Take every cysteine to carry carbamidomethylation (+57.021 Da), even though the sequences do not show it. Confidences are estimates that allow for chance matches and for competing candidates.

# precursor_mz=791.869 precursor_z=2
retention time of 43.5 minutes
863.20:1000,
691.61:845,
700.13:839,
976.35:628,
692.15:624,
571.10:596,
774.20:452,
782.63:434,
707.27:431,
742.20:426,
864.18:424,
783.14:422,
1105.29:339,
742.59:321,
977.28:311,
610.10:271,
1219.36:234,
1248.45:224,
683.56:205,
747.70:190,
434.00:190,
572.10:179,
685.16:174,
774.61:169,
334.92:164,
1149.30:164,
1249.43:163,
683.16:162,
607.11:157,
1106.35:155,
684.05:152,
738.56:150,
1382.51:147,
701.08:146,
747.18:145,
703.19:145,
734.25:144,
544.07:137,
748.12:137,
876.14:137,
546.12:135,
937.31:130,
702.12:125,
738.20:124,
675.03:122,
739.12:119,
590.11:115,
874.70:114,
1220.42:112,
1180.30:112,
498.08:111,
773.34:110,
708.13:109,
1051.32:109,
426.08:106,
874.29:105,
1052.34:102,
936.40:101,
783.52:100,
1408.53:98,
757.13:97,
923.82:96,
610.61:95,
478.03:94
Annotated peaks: 334.92 y2, 434.00 y3, 478.03 b4, 571.10 y4, 572.10 y4 13C, 590.11 b5-NH3, 607.11 b5, 610.10 y9++, 683.16 y5-NH3, 691.61 y10++, 700.13 y5, 701.08 y5 13C, 703.19 b6-NH3, 742.20 y11++, 782.63 p-H2O++, 863.20 y6, 864.18 y6 13C, 976.35 y7, 977.28 y7 13C, 1105.29 y8, 1106.35 y8 13C, 1149.30 b9, 1219.36 y9, 1220.42 y9 13C, 1248.45 b10, 1249.43 b10 13C, 1382.51 y10, 1408.53 b11
Leading candidate: VTYNELYEHVCR - 0.99
Modified residues: only the fixed ones
Monoisotopic mass: 1581.7246 Da
Bonds covered: 11 of 11
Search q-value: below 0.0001
Neutral mass: 1581.723 Da
Order not fixed by the main ion series: none

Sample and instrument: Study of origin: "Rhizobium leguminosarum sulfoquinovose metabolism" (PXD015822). This sample is of Rhizobium cf. leguminosarum origin. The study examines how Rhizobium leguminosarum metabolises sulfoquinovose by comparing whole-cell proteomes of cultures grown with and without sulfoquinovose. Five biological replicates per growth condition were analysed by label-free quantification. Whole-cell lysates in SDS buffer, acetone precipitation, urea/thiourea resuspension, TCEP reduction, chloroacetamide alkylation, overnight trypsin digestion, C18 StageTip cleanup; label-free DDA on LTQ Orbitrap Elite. Sample conditions: material: whole cell lysate; treatment: sulfoquinovose. Digest: trypsin. Fragmentation by CID; spectra measured on LTQ Orbitrap Elite. Fragment masses are of low resolution, good to about 0.5 m/z.